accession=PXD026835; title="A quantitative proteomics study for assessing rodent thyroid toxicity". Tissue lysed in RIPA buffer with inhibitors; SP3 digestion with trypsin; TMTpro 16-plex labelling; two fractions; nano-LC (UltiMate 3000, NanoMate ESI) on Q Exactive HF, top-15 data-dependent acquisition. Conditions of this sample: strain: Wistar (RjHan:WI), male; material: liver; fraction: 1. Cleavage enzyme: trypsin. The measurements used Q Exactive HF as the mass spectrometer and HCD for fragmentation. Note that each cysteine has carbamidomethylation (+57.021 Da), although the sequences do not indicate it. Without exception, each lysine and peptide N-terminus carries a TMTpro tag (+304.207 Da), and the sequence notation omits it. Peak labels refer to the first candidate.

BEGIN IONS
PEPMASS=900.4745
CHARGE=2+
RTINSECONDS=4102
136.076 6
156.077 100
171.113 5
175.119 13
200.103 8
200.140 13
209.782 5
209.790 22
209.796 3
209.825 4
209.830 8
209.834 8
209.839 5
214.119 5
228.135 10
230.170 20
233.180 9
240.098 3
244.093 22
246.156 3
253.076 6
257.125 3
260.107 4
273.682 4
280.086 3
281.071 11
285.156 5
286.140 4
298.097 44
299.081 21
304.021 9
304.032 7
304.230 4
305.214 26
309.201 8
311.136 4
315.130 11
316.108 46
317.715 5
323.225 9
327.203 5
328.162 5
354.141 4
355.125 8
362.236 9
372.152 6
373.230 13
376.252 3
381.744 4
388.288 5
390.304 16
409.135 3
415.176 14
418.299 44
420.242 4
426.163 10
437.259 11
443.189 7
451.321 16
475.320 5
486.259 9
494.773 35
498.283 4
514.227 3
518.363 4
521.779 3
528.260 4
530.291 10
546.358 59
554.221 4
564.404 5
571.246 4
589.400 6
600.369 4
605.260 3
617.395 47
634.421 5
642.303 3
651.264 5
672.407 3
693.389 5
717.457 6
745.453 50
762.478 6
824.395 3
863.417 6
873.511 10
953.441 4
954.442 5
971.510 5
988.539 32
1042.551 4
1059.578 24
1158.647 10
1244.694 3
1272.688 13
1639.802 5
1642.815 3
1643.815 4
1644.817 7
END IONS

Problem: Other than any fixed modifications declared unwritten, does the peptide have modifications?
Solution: No, none to report.

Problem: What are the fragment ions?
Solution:
156.077  y1+
316.108  y2+
415.176  y3+
528.260  y4+
642.303  y5+
418.299  b1+
546.358  b2+
617.395  b3+
745.453  b4+
873.511  b5+
988.539  b6+
1059.578  b7+
1158.647  b8+
1272.688  b9+
298.097  y2-H2O+
600.369  b3-NH3+
971.510  b6-NH3+
1042.551  b7-NH3+
390.304  a1+
518.363  a2+
589.400  a3+
717.457  a4+
1244.694  a9+
171.113  int(AV)
200.103  int(QA)
200.140  int(NI-CO)
214.119  int(VN)
228.135  int(NI)
244.093  int(QD)
257.125  int(QQ)
260.107  int(VC)
285.156  int(AVN)
286.140  int(DAV)
315.130  int(QDA)
327.203  int(VNI)
328.162  int(QAQ)
372.152  int(QQD)
443.189  int(AQQD)
305.214  intact tag

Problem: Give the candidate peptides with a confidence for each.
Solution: LQAQQDAVNIVCH, probability 99%

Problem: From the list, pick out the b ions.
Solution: b1, b2, b3, b4, b5, b6, b7, b8 and b9.

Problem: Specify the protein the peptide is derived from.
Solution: 26S proteasome non-ATPase regulatory subunit 4 (Psmd4, A6K2U1), residues 26 to 38.

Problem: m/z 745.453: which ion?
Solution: m/z 745.453 represents b4+, namely the first 4 residues (LQAQ), charge 1+.

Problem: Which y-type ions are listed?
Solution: y1, y2, y3, y4 and y5.